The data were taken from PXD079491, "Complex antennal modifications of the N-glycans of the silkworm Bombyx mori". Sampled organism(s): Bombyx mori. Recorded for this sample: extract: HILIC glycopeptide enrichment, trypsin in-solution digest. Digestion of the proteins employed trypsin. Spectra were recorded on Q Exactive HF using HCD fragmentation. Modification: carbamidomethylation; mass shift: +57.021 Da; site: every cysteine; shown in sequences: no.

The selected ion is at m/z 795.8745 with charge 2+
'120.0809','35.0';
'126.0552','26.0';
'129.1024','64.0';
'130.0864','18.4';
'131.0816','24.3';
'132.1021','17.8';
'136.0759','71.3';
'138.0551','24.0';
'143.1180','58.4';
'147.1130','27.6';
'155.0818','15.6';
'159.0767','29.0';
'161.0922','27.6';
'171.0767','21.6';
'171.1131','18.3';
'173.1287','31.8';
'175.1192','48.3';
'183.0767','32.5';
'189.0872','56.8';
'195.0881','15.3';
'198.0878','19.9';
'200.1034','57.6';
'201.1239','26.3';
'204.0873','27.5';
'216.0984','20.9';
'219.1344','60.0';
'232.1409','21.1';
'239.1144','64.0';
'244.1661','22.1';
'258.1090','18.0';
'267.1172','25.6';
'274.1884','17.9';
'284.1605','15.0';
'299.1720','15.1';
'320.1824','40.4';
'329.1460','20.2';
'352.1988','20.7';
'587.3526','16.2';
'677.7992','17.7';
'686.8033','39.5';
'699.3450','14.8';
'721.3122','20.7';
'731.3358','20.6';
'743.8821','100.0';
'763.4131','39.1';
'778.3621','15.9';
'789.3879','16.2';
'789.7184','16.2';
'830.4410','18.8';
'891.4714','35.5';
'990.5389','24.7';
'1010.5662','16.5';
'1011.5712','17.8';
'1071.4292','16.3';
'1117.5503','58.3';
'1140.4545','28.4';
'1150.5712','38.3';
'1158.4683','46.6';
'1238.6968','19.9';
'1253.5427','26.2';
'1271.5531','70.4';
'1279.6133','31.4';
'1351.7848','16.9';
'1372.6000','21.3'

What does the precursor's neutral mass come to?
Evaluating 2 × (m/z − 1.00728) gives 1589.734 Da.

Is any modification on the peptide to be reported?
The answer is no.

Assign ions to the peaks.
y1 at 132.10, a2 at 143.12, b2 at 171.11, y2-H2O at 201.12, y2 at 219.13, b3 at 299.17, y3 at 320.18, b12-H2O^2 at 677.80, b12^2 at 686.80, b13-H2O^2 at 721.31, b9 at 1071.43, b10-H2O at 1140.45, b10 at 1158.47, b11-H2O at 1253.54, b11 at 1271.55, b12 at 1372.60

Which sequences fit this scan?
GIQSVEHCCSITSL 99%

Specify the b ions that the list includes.
b2, b3, b9, b10, b11 and b12.

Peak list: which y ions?
y1, y2 and y3.